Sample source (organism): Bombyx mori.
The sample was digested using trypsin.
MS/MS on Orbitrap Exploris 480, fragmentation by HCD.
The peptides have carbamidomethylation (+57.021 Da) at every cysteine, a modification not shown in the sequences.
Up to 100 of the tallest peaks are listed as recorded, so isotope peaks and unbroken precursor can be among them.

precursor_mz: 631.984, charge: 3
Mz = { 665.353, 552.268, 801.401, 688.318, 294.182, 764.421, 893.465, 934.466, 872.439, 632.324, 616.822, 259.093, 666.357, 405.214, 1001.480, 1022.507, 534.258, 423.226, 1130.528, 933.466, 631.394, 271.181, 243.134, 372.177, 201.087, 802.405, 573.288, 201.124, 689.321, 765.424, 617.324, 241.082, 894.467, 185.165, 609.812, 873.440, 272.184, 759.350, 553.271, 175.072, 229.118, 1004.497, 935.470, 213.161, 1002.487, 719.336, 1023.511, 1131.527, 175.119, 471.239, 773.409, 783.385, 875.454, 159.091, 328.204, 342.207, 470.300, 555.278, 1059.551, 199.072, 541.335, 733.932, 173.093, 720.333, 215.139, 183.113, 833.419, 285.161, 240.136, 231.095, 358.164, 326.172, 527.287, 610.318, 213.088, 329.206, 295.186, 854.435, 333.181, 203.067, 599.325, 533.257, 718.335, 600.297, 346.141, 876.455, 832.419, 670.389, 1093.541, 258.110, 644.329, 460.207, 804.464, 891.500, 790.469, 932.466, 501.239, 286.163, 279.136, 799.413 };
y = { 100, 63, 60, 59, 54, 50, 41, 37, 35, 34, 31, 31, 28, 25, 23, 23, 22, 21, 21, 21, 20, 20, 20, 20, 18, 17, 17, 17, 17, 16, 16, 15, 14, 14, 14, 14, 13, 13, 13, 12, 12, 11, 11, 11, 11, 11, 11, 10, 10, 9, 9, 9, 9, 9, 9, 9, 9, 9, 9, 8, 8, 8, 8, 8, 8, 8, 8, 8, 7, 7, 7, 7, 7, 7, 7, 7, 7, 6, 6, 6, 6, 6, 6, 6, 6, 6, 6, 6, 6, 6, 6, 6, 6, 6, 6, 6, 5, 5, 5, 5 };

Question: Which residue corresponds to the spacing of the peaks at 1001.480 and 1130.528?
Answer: Gap 129.048: glutamate (E), residue mass 129.043.

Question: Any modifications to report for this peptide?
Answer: No modification to report.

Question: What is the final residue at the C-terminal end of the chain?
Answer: Lysine, written K.

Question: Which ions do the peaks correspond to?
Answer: y5 665.353; y4 552.268; b7 801.401; b6 688.318; y2 294.182; y6 764.421; y7 893.465; b8 872.439; internal EE 259.093; y5 M+1 666.357; y3-H2O 405.214; b9 1001.480; y8 1022.507; y4-H2O 534.258; y3 423.226; b10 1130.528; internal IE 243.134; internal IEE 372.177; internal AE 201.087; b7 M+1 802.405; b5 573.288; internal LD-CO 201.124; b6 M+1 689.321; y6 M+1 765.424; internal EE-H2O 241.082; y7 M+1 894.467; internal VI-CO 185.165; b8 M+1 873.440; y4 M+1 553.271; a2 175.072; internal LD 229.118; y8-H2O 1004.497; internal VI 213.161; b9 M+1 1002.487; y8 M+1 1023.511; b10 M+1 1131.527; y13-NH3++ 773.409; b7-H2O 783.385; y7-H2O 875.454; internal KLDL 470.300; b5-H2O 555.278; internal AE-CO 173.093; internal IE-CO 215.139; internal EEV 358.164; y2 M+1 295.186; b8-H2O 854.435; y5++ 333.181; b2 203.067; y7-H2O M+1 876.455; y9 1093.541; b4 460.207; b9++ 501.239

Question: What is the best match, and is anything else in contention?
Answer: DSEKLDLAEEVIEEFK - secure

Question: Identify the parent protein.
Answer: Hydroxylysine kinase (A0A8R2RAY1), residues 194 to 209; it is shared, with other genes numbering 1.

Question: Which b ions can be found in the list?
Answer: b2, b4, b5, b6, b7, b8, b9 and b10.

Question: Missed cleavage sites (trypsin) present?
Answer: 1 altogether: after K4.

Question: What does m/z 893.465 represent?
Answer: Assignment for m/z 893.465: y7, i.e. the last 7 residues (EVIEEFK), charge 1+.